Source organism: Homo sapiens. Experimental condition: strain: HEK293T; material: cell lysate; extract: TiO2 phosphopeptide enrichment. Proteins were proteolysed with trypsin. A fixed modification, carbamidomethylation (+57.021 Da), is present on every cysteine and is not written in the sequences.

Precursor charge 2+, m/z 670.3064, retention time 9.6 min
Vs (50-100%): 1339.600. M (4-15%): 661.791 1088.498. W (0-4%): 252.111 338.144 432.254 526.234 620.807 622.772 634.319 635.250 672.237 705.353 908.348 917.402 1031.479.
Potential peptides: {"HNGPNDASDGTVR": "90%"}
Elemental formula: C52H82N20O22; Monoisotopic mass: 1338.5913 Da; Bonds covered: 5 of 12; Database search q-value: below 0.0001; Protein match: Heterogeneous nuclear ribonucleoprotein H3 (HNRNPH3, P31942); Position in protein: 7-19; Observed mass: 1338.598 Da; Order not fixed by the main ion series: H1-N2, P4-D6, S8-D9, G10-R13
Explained peaks: 252.111 (b2), 432.254 (y4), 634.319 (y6), 635.250 (b6), 661.791 (precursor-NH3^2), 705.353 (y7), 908.348 (b9), 917.402 (y9-NH3), 1031.479 (y10), 1088.498 (y11), 1339.600 (precursor)